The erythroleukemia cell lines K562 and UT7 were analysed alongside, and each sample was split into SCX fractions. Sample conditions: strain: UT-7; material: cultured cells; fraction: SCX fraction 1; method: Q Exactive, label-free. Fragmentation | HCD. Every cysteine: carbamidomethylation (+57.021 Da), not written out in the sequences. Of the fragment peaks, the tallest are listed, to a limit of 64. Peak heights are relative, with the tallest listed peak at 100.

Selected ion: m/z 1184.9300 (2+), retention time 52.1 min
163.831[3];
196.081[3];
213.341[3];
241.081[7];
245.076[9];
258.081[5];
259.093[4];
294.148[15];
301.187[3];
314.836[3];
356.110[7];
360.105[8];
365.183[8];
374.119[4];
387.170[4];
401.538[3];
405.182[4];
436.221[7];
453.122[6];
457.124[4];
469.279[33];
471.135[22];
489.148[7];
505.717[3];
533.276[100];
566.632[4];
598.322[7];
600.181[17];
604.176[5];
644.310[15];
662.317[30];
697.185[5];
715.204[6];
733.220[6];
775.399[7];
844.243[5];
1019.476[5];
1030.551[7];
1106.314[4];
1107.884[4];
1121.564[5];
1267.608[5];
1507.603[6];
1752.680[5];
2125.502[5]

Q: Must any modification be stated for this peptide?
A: Yes, as follows: oxidation on M19.

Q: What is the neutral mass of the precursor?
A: With 1.00728 as the proton mass, (m/z − 1.00728) × 2 = 2367.845 Da.

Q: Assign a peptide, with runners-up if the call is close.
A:
#1 EEDDEDEDEDEDEIEPAAM[Oxidation]K (confidence 99%)

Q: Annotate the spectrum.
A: 241.081 [b2-H2O+]; 245.076 [internal-ED]; 259.093 [b2+]; 294.148 [y2+]; 301.187 [y3-CH4SO+]; 356.110 [b3-H2O+]; 360.105 [internal-EDD]; 365.183 [y3+]; 374.119 [b3+]; 387.170 [internal-PAAM[Oxidation]]; 436.221 [y4+]; 469.279 [y5-CH4SO+]; 471.135 [b4-H2O+]; 489.148 [b4+]; 533.276 [y5+]; 598.322 [y6-CH4SO+]; 600.181 [b5-H2O+]; 644.310 [y6-H2O+]; 662.317 [y6+]; 715.204 [b6-H2O+]; 733.220 [b6+]; 775.399 [y7+]; 844.243 [b7-H2O+]; 1019.476 [y9+]; 1106.314 [b9+]; 1507.603 [y13+]

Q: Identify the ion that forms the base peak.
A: The peak at m/z 533.276 is assigned to y5+, which represents the last 5 residues (PAAMK), charge 1+.

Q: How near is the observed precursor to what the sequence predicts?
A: The mass error is -3.8 ppm, as the calculated m/z is 1184.9345.

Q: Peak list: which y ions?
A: y2, y3, y4, y5, y6, y7, y9 and y13.